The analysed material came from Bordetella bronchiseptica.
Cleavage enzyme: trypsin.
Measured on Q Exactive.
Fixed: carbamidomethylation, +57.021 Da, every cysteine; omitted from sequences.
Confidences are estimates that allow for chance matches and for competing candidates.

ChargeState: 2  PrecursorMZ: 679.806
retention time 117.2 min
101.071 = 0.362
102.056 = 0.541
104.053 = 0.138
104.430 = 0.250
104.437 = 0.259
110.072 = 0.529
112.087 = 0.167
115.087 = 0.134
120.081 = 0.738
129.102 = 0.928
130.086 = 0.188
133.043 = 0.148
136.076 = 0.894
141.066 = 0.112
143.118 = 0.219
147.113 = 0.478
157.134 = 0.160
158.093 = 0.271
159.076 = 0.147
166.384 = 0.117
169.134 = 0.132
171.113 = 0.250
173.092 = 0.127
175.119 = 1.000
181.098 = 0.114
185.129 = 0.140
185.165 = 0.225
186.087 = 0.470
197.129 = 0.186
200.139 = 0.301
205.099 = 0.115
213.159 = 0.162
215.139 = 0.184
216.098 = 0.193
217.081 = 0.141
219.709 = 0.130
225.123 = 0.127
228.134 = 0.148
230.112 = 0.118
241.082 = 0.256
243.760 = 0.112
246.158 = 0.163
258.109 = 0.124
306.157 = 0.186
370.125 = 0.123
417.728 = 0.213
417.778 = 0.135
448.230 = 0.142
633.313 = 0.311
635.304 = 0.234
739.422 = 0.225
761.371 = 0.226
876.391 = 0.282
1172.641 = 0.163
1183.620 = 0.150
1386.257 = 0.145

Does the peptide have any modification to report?
Yes, the following: cyclisation to pyroglutamate on the N-terminus.

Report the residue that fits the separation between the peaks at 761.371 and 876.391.
The residue matching the gap of 115.020 is aspartate (D), residue mass 115.027.

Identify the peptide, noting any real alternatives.
[Gln->pyro-Glu]-QEELDQGQAAMR 99%

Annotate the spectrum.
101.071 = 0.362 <imm. Q>
102.056 = 0.541 <imm. E>
104.053 = 0.138 <imm. M>
104.430 = 0.250 <unassigned>
104.437 = 0.259 <unassigned>
110.072 = 0.529 <unassigned>
112.087 = 0.167 <imm. R-NH3>
115.087 = 0.134 <unassigned>
120.081 = 0.738 <unassigned>
129.102 = 0.928 <unassigned>
130.086 = 0.188 <unassigned>
133.043 = 0.148 <unassigned>
136.076 = 0.894 <unassigned>
141.066 = 0.112 <unassigned>
143.118 = 0.219 <unassigned>
147.113 = 0.478 <unassigned>
157.134 = 0.160 <unassigned>
158.093 = 0.271 <y1-NH3>
159.076 = 0.147 <unassigned>
166.384 = 0.117 <unassigned>
169.134 = 0.132 <unassigned>
171.113 = 0.250 <unassigned>
173.092 = 0.127 <unassigned>
175.119 = 1.000 <y1>
181.098 = 0.114 <unassigned>
185.129 = 0.140 <unassigned>
185.165 = 0.225 <unassigned>
186.087 = 0.470 <unassigned>
197.129 = 0.186 <unassigned>
200.139 = 0.301 <unassigned>
205.099 = 0.115 <unassigned>
213.159 = 0.162 <unassigned>
215.139 = 0.184 <unassigned>
216.098 = 0.193 <unassigned>
217.081 = 0.141 <unassigned>
219.709 = 0.130 <unassigned>
225.123 = 0.127 <unassigned>
228.134 = 0.148 <unassigned>
230.112 = 0.118 <unassigned>
241.082 = 0.256 <b2>
243.760 = 0.112 <unassigned>
246.158 = 0.163 <unassigned>
258.109 = 0.124 <unassigned>
306.157 = 0.186 <y2>
370.125 = 0.123 <b3>
417.728 = 0.213 <unassigned>
417.778 = 0.135 <unassigned>
448.230 = 0.142 <y4>
633.313 = 0.311 <y6>
635.304 = 0.234 <unassigned>
739.422 = 0.225 <unassigned>
761.371 = 0.226 <y7>
876.391 = 0.282 <y8>
1172.641 = 0.163 <unassigned>
1183.620 = 0.150 <unassigned>
1386.257 = 0.145 <unassigned>

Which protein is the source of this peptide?
PF12447 family protein (L490_4310, A0ABR4RJ94), residues 1222 to 1233.

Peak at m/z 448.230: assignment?
Ion y4 is the peak at m/z 448.230: the last 4 residues (AAMR), charge 1+.

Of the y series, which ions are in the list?
y1, y2, y4, y6, y7 and y8.

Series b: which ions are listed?
b2 and b3.